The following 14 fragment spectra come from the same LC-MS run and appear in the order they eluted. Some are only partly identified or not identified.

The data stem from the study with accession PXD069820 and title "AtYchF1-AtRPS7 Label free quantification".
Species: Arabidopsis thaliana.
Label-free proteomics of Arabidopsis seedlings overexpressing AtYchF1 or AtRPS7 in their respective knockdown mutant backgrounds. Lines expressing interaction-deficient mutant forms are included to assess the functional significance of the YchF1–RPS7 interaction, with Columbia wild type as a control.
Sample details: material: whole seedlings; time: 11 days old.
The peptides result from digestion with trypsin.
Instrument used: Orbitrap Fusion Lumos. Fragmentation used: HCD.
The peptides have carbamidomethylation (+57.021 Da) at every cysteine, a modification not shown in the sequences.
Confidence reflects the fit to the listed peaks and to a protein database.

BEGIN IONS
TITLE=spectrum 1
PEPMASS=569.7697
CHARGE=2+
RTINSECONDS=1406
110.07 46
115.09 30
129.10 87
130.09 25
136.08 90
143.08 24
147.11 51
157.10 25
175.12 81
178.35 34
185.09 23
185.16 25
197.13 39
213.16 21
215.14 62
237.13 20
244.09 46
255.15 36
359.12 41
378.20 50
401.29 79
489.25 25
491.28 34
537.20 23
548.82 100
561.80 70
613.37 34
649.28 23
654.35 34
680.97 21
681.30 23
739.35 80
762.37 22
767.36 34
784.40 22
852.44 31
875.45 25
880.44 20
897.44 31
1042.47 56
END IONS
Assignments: no assignments
Peptide candidates: unknown
Observed mass: 1137.525 Da

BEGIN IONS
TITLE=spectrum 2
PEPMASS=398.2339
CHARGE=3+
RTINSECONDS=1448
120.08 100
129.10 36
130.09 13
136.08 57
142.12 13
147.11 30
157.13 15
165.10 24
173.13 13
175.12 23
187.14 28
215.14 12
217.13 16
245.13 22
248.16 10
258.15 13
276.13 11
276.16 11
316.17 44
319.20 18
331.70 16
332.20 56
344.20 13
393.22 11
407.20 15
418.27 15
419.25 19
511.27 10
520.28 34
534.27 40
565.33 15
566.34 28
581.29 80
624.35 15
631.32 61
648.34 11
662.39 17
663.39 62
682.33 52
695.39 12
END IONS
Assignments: no assignments
Peptide candidates: unassigned
Observed mass: 1191.680 Da

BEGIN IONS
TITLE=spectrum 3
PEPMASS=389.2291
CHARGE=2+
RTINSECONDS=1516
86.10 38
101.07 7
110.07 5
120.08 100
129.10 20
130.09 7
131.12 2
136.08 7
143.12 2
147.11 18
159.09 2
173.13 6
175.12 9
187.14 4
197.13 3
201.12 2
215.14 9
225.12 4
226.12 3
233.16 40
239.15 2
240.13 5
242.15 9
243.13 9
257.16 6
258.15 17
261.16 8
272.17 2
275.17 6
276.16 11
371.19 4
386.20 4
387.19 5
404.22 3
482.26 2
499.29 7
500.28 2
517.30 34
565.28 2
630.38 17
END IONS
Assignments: 120.08 [immonium F], 233.16 [a2], 86.10 [immonium L/I], 517.30 [y5], 129.10 [y1-18], 147.11 [y1], 258.15 [y3-17], 630.38 [y6], 215.14 [int. LE-28], 243.13 [int. LE], 261.16 [b2], 130.09 [y1-17], 499.29 [y5-18], 275.17 [y3], 257.16 [y3-18], 387.19 [y4-17], 371.19 [int. LEGA], 225.12 [int. LE-18], 386.20 [y4-18], 404.22 [y4], 201.12 [y2-17]
Peptide candidates:
1) FLLEGAK - 0.90
Elemental formula: C37H60N8O10 | Mass error: +0.5 ppm | Cleavages seen: 5 of 6 | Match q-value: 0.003 | Observed mass: 776.444 Da

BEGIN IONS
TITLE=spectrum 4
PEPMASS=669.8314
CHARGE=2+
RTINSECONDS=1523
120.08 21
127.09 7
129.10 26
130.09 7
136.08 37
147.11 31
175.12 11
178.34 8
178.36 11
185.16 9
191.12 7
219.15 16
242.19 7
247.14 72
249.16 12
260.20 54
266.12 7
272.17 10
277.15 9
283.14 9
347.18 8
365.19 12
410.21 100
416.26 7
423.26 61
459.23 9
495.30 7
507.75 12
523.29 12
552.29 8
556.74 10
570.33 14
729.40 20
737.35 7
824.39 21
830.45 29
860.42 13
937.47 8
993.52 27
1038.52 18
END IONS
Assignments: no assignments
Peptide candidates: no reliable match
Observed mass: 1337.648 Da

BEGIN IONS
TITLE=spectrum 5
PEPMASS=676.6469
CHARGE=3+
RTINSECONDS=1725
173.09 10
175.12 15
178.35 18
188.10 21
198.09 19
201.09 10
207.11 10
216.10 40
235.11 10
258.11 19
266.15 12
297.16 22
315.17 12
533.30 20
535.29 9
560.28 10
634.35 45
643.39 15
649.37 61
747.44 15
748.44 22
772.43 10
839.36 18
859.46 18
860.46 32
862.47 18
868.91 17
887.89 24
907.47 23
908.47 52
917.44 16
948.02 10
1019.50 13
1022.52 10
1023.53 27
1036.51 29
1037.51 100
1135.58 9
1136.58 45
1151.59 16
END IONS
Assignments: no assignments
Peptide candidates: none found
Observed mass: 2026.919 Da
Several fragments fit a peptide of similar m/z: NTVECITGTISR (2+, m/z 675.84): 175.12 [y1], 216.10 [b2], 315.17 [b3], 533.30 [y5], 634.35 [y6], 747.44 [y7], 907.47 [y8], 1036.51 [y9], 1135.58 [y10]

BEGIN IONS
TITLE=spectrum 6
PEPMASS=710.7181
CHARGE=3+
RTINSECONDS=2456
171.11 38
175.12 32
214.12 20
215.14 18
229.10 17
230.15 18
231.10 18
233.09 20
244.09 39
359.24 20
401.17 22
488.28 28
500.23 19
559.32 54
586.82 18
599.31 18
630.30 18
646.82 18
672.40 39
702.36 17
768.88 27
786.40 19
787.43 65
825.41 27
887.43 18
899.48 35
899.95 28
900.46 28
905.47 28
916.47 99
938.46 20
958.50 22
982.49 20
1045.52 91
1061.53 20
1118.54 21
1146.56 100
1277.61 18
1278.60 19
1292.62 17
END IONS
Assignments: 899.48 [b9], 905.47 [y11], 786.40 [b8]
Peptide candidates:
1) DSAGKVDILVAGVGTGGTATGVGK - 0.60
Observed mass: 2129.132 Da
Probably co-isolated: AAMTEEDLAELAR (2+, m/z 710.35): 175.12 [y1], 359.24 [y3], 488.28 [y4], 559.32 [y5], 672.40 [y6], 787.43 [y7], 916.47 [y8], 1045.52 [y9], 1146.56 [y10], 1277.61 [y11]

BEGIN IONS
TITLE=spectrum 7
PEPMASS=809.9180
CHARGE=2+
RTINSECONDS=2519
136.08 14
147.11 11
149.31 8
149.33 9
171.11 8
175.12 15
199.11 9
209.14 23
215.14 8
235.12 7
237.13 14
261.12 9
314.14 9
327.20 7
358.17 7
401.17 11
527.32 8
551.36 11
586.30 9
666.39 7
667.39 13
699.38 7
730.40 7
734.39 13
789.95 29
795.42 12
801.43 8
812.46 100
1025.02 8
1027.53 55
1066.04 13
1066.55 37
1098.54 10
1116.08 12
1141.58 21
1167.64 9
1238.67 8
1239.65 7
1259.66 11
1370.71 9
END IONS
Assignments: no assignments
Peptide candidates: unidentified
Observed mass: 1617.821 Da

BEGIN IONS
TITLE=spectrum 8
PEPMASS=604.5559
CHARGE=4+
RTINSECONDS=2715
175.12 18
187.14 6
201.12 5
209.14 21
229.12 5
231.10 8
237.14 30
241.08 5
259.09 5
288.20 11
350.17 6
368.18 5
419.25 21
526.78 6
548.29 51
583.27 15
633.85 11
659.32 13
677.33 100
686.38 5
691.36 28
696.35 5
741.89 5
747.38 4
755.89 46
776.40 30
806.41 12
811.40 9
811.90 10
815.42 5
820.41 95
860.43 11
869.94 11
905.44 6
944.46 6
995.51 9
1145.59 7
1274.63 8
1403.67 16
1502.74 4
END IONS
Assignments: no assignments
Peptide candidates: unknown
Observed mass: 2414.194 Da

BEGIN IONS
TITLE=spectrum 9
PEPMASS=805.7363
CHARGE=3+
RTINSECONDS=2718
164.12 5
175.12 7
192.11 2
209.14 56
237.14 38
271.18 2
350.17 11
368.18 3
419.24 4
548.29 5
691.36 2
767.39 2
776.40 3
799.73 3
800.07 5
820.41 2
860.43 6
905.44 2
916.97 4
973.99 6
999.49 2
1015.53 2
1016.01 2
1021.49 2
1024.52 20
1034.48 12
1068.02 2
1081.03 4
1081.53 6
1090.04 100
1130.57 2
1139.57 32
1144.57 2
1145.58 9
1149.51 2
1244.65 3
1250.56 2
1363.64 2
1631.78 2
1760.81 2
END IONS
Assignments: no assignments
Peptide candidates: unidentified
Observed mass: 2414.187 Da

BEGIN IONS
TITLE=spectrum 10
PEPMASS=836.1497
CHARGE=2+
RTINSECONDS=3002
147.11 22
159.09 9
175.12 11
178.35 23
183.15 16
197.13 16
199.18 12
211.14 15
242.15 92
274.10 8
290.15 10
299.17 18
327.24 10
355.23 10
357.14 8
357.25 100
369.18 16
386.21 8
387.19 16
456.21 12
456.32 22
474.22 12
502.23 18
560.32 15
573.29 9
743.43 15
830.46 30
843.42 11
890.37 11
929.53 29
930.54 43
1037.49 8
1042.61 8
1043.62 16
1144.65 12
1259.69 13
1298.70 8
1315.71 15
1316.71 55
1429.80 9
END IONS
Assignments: no assignments
Peptide candidates: not identified
Observed mass: 1670.285 Da
Several fragments fit a peptide of similar m/z: GAIIGDTIVSGTEVPIK (2+, m/z 835.47): 147.11 [y1], 242.15 [b3], 355.23 [b4], 357.25 [y3], 456.32 [y4], 743.43 [y7], 830.46 [y8], 929.53 [y9], 1042.61 [y10], 1315.71 [y13]

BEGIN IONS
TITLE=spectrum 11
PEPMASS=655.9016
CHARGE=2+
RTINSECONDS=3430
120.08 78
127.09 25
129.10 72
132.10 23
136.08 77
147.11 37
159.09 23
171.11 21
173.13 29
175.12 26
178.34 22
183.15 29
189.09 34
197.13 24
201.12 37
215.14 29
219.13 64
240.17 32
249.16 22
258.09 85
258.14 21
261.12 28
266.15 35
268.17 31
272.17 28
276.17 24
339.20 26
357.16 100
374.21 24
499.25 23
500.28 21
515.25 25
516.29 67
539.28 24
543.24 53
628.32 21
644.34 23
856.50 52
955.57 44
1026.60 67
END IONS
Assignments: no assignments
Peptide candidates: unknown
Observed mass: 1309.789 Da

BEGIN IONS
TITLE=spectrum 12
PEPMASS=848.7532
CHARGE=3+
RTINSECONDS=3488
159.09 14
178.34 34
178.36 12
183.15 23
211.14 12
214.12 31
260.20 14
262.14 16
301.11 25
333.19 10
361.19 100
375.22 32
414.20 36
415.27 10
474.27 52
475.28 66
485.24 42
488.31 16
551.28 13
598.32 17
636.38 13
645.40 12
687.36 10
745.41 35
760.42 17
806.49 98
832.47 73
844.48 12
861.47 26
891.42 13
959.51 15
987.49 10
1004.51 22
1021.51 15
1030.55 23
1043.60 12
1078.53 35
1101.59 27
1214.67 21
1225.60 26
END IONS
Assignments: no assignments
Peptide candidates: no peptide assigned
Observed mass: 2543.238 Da

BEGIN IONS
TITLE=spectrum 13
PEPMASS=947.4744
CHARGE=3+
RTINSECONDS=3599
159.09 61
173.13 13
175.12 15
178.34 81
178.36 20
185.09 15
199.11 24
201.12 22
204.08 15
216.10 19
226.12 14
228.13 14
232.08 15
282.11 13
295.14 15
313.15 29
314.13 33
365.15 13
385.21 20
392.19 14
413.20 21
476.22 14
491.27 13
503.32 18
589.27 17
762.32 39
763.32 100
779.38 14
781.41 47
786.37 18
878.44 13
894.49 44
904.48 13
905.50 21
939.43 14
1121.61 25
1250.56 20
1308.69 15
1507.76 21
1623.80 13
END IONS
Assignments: 159.09 [immonium W], 781.41 [y6], 894.49 [y7], 313.15 [int. PSQ], 1121.61 [y9], 201.12 [b2], 413.20 [b4], 1507.76 [y12], 385.21 [a4], 503.32 [y4], 295.14 [int. PSQ-18], 173.13 [a2]
Peptide candidates:
1) LSDPSQYQSIVDAEWNIIYDKLDK - 0.90
Elemental formula: C128H194N30O43 | Mass error: +3.4 ppm | Cleavages seen: 7 of 23 | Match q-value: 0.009 | Observed mass: 2839.401 Da

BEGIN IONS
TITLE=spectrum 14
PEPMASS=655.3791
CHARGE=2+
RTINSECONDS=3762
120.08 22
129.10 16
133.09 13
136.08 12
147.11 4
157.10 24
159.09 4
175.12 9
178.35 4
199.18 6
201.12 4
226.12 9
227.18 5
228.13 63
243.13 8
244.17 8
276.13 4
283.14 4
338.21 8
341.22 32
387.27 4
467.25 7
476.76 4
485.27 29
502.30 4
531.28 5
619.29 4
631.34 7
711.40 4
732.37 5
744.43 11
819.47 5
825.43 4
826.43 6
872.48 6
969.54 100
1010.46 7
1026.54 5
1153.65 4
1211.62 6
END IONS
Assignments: no assignments
Peptide candidates: no reliable match
Observed mass: 1308.744 Da